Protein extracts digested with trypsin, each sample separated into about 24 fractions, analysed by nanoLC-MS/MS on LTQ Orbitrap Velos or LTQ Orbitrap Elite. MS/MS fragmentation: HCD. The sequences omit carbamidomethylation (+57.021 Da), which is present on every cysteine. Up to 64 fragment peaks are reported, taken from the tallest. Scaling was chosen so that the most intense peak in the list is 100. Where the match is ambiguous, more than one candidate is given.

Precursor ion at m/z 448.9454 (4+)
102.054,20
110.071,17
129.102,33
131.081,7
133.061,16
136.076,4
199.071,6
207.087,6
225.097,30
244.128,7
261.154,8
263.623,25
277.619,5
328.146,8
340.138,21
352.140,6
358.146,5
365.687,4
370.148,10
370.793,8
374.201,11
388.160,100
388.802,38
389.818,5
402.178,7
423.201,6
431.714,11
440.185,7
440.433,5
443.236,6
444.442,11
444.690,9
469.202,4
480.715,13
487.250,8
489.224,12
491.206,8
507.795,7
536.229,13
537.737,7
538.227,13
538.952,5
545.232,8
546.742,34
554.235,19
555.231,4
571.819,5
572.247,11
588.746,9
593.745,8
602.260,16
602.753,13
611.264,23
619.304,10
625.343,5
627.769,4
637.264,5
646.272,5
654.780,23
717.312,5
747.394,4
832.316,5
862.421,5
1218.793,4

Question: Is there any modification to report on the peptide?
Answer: No, there is none to report.

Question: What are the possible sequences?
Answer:
#1 HSYPSEDDDKKDDKN 99%

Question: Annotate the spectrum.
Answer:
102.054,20 [Imm-E]
110.071,17 [Imm-H]
129.102,33 [?]
131.081,7 [y2++]
133.061,16 [y1+]
136.076,4 [Imm-Y]
199.071,6 [?]
207.087,6 [b2-H2O+]
225.097,30 [b2+]
244.128,7 [y2-NH3+]
261.154,8 [y2+]
263.623,25 [?]
277.619,5 [b5-H2O++]
328.146,8 [?]
340.138,21 [?]
352.140,6 [?]
358.146,5 [?]
365.687,4 [y6-NH3++]
370.148,10 [b3-H2O+]
370.793,8 [?]
374.201,11 [y6++]
388.160,100 [b3+]
388.802,38 [?]
389.818,5 [?]
402.178,7 [?]
423.201,6 [y7-NH3++]
431.714,11 [y7++]
440.185,7 [?]
440.433,5 [?]
443.236,6 [?]
444.442,11 [precursor-H2O++++]
444.690,9 [precursor-NH3++++]
469.202,4 [y12+++]
480.715,13 [y8-NH3++]
487.250,8 [internal DDKK]
489.224,12 [y8++]
491.206,8 [y4+]
507.795,7 [?]
536.229,13 [?]
537.737,7 [y9-H2O++]
538.227,13 [y9-NH3++]
538.952,5 [?]
545.232,8 [?]
546.742,34 [y9++]
554.235,19 [b14+++]
555.231,4 [?]
571.819,5 [?]
572.247,11 [b5+]
588.746,9 [?]
593.745,8 [?]
602.260,16 [y10-H2O++]
602.753,13 [y10-NH3++]
611.264,23 [y10++]
619.304,10 [y5+]
625.343,5 [?]
627.769,4 [?]
637.264,5 [?]
646.272,5 [y11-NH3++]
654.780,23 [y11++]
717.312,5 [?]
747.394,4 [y6+]
832.316,5 [?]
862.421,5 [y7+]
1218.793,4 [?]

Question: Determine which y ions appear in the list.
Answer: y1, y2, y4, y5, y6, y7, y8, y9, y10, y11 and y12.

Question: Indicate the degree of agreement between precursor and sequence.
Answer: The calculated value is m/z 448.9460, and the resulting error is -1.3 ppm.